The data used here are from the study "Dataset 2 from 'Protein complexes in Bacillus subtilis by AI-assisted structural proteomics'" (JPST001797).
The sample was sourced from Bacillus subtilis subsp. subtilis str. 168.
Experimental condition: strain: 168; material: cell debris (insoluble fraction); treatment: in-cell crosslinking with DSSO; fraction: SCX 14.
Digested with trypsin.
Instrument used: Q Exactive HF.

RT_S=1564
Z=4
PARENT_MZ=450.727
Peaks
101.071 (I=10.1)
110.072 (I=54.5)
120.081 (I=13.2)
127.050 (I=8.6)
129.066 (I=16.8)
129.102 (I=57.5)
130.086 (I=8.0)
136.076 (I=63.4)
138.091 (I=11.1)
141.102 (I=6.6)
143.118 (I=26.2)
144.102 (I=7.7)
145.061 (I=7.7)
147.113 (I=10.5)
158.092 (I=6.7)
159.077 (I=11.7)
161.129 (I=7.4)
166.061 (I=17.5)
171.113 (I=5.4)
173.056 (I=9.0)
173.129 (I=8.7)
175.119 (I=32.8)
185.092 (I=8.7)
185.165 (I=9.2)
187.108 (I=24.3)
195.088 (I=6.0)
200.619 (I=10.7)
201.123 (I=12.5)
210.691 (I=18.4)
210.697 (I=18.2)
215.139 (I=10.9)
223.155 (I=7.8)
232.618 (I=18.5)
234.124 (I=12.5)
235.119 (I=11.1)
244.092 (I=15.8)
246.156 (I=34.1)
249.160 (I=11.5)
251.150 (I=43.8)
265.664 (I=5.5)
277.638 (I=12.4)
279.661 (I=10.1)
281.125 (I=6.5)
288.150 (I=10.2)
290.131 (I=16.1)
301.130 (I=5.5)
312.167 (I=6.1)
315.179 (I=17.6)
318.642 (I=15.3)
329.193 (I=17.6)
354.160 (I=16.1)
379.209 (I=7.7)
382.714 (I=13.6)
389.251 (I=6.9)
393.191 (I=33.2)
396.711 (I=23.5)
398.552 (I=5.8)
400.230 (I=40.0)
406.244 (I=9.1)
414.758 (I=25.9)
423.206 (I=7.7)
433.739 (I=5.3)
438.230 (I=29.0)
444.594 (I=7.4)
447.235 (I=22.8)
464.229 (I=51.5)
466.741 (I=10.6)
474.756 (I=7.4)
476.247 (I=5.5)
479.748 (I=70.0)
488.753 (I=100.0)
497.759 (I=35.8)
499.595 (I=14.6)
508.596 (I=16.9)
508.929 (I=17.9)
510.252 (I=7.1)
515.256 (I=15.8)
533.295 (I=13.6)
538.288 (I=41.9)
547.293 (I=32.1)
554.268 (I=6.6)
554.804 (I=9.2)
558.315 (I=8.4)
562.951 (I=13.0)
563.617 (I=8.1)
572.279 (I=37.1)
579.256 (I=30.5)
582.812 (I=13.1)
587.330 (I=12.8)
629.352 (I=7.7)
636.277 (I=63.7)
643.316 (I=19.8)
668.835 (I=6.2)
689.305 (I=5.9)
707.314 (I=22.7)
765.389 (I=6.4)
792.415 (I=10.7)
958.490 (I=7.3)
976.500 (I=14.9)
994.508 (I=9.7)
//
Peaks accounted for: y1 at 175.119, y2 at 246.156, y3 at 393.191, y4 at 464.229, y4(2+) at 232.618, y5 at 579.256, y5(2+) at 290.131, y6 at 636.277, y6(2+) at 318.642, y7 at 707.314, y7(2+) at 354.160, b2 at 251.150, b5 at 558.315, b5(2+) at 279.661, b6 at 629.352, b6(2+) at 315.179, b7 at 792.415, b7(2+) at 396.711, b8(2+) at 447.235, b9 at 994.508, b9(2+) at 497.759, b10(2+) at 547.293, b11(2+) at 582.812, b13(2+) at 668.835, y1-NH3 at 158.092, y3-CH4SO at 329.193, y4-CH4SO at 400.230, y4-CH4SO(2+) at 200.619, y5-CH4SO at 515.256, y5-H2O(2+) at 281.125, y6-CH4SO at 572.279, y7-CH4SO at 643.316, y7-H2O at 689.305, b8-H2O(2+) at 438.230, b9-H2O at 976.500, b9-H2O(2+) at 488.753, b10-H2O(2+) at 538.288, a2 at 223.155, internal-AG-CO at 101.071, internal-AG at 129.066, internal-IG-CO at 143.118, internal-GD-CO at 145.061, internal-IG at 171.113, internal-GD at 173.056, internal-TV-CO at 173.129, internal-GH at 195.088, internal-TV at 201.123, internal-AGD at 244.092, internal-IGHA at 379.209, immonium H at 110.072, immonium Y at 136.076
Assignment: LHIGHAYTTVAGDAM[Oxidation]AR - 99%
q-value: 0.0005
Protein match: Methionine--tRNA ligase (metG, P37465)
Measured neutral mass: 1798.879 Da